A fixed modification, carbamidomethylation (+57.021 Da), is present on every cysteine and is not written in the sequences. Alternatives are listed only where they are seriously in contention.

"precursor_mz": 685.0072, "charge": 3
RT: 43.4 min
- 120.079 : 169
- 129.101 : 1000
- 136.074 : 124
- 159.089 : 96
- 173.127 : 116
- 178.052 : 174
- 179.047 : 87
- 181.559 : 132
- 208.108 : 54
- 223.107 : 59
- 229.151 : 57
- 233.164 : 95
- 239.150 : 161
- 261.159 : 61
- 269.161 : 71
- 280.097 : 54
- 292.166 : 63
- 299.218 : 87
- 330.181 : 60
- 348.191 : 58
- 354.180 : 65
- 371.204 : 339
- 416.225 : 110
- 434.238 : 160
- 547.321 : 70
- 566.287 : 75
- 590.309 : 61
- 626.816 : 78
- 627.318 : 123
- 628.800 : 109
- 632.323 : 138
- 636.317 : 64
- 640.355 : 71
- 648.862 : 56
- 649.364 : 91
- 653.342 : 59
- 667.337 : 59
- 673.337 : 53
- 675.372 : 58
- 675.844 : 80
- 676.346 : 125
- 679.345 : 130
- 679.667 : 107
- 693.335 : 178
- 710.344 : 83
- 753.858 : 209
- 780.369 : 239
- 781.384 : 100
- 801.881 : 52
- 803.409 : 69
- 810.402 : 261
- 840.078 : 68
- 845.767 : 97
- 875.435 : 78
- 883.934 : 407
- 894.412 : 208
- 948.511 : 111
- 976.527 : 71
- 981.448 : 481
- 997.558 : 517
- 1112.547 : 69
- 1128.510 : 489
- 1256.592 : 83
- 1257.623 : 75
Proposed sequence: GTKFLSYKFSNSGSRITC 99%
Calculated monoisotopic mass: 2052.0099 Da; Mass error: -4.9 ppm; Intensity explained: 48%; Cleavages seen: 14 of 17; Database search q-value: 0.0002; Protein match: Phospholipase A2, membrane associated (PLA2G2A, P14555); Protein's organism: Homo sapiens; Observed mass: 2052.000 Da
Identified fragments:
mz,ion
179.047,y1
280.097,y2
636.317,y5
693.335,y6
780.369,y7
894.412,y8
981.448,y9
1128.510,y10
1256.592,y11
628.800,y11++
710.344,y12++
753.858,y13++
810.402,y14++
883.934,y15++
632.323,y16+++
434.238,b4
547.321,b5
801.881,y14-NH3++
269.161,b3-H2O
416.225,b4-H2O
679.345,p-NH3+++
233.164,internal-FL-CO
261.159,internal-FL
292.166,internal-YK
330.181,internal-FLS-H2O
348.191,internal-FLS
120.079,immonium F
136.074,immonium Y

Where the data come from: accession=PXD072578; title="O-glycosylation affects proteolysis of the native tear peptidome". The biological source of the sample is Homo sapiens. Recorded for this sample: material: tear fluid; extract: endogenous peptides (10 kDa filtrate). Sample preparation did not include digestion with a protease. Acquired on Orbitrap Eclipse with HCD.